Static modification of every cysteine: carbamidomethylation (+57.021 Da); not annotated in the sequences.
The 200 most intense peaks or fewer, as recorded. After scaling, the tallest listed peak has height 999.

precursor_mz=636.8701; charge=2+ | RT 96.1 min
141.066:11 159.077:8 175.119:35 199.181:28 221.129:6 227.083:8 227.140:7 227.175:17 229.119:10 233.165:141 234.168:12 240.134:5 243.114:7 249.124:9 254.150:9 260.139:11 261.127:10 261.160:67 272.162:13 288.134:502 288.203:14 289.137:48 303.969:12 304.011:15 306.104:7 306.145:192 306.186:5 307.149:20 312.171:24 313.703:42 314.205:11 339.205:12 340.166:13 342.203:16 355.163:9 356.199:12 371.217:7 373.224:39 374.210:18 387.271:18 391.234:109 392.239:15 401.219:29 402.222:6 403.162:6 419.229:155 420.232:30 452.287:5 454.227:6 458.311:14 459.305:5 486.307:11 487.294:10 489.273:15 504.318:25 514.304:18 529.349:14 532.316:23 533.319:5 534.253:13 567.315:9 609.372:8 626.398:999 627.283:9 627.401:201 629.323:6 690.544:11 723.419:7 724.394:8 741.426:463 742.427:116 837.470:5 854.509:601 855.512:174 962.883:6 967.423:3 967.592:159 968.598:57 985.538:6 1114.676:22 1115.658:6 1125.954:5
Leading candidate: AFSLLEPLGGIR
Certainty: 85%
Modifications: none; Molecular formula: C59H97N15O16; Theoretical neutral mass: 1271.7238 Da; Bonds covered: 5 of 11; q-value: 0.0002; Source protein: Kelch-like protein 9 isoform X1 (si:rp71-68n21.9, E9QHV0); Position in protein: 648-659; Measured neutral mass: 1271.726 Da; Stretches of unproven order: A1-S3, E6-G10
Peak annotations: 175.119 = y1, 199.181 = internal-LL-CO, 227.175 = internal-LL, 288.134 = b3-H2O, 288.203 = y2, 289.137 = b3-H2O 13C, 306.145 = b3, 307.149 = b3 13C, 314.205 = internal-SLL, 371.217 = y7++, 391.234 = a4, 392.239 = a4 13C, 401.219 = b4-H2O, 402.222 = b4-H2O 13C, 419.229 = b4, 420.232 = b4 13C, 504.318 = a5, 514.304 = b5-H2O, 532.316 = b5, 533.319 = b5 13C, 723.419 = y7-H2O, 724.394 = y7-NH3, 741.426 = y7, 742.427 = y7 13C, 854.509 = y8, 855.512 = y8 13C, 967.592 = y9, 968.598 = y9 13C, 985.538 = b10

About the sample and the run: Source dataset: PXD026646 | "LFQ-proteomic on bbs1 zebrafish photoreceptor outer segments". Taxon: Danio rerio. Outer segments isolated from dissected retinae, sucrose gradient enrichment, iST kit digestion (trypsin), iRT spike-in; nanoLC C18 (M-Class) on Q Exactive HF-X, DDA top20 HCD, label-free quantification. The sample: material: photoreceptor outer segments (retina); genotype: bbs1 knockout; time: adult, 5 months; extract: sucrose gradient enriched outer segments. Protein digestion was performed with trypsin. The spectra were recorded with HCD fragmentation.